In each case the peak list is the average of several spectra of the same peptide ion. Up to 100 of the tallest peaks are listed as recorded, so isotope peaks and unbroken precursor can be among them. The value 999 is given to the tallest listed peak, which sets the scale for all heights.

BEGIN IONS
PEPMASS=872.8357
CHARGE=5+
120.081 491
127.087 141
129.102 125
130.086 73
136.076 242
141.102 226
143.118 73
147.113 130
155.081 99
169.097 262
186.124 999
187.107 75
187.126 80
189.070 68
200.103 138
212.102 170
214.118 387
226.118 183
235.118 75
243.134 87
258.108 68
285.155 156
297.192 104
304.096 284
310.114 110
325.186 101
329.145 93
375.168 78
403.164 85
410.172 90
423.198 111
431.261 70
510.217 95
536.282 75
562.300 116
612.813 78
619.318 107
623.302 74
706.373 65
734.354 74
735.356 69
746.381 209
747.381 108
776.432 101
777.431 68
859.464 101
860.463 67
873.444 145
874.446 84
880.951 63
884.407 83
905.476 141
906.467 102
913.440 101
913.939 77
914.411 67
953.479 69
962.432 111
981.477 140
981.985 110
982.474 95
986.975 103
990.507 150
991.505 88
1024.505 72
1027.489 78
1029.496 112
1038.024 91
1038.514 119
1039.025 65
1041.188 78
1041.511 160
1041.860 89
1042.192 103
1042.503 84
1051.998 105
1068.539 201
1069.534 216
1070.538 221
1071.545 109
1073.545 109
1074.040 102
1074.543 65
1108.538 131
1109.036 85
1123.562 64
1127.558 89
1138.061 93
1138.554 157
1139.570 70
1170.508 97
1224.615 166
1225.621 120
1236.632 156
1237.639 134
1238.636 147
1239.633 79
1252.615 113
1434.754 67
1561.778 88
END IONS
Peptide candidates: {"NVAQEYLNGHIPGAVFFDIEALSDHTSPLPHMLPRPETF": "good"}
Formula: C199H295N51O58S
Matched intensity: 49%
Taxon: Escherichia coli
Order not fixed by the main ion series: N1-V2, Q4-I11, P12-D18, S23-H25, T26-S27, P28-L29, P34-F39
Fragment ions: 746.381 = y6 | 859.464 = y7 | 990.507 = y8 | 1127.558 = y9 | 1224.615 = y10 | 612.813 = y10^2 | 1434.754 = y12 | 981.477 = y17^2 | 1038.024 = y18^2 | 1073.545 = y19^2 | 1138.061 = y20^2 | 1041.188 = y28^3 | 214.118 = b2 | 285.155 = b3 | 986.975 = b18^2 | 913.440 = b25^3 | 1029.496 = y18-NH3^2 | 186.124 = a2 | 226.118 = internal PGA | 325.186 = internal PGAV | 329.145 = internal AQE | 410.172 = internal FFD | 423.198 = internal HTSP | 619.318 = internal PGAVFF | 120.081 = imm F | 136.076 = imm Y | 187.126 = a2 isotope | 747.381 = y6 isotope | 860.463 = y7 isotope | 981.985 = y17^2 isotope | 982.474 = y17^2 2nd isotope | 991.505 = y8 isotope | 1038.514 = y18^2 isotope | 1039.025 = y18^2 2nd isotope | 1041.511 = y28^3 isotope | 1041.860 = y28^3 2nd isotope | 1042.192 = y28^3 3rd isotope | 1074.040 = y19^2 isotope | 1074.543 = y19^2 2nd isotope | 1138.554 = y20^2 isotope | 1225.621 = y10 isotope

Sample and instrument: Sampled organism(s): Escherichia coli. Fragmentation = HCD.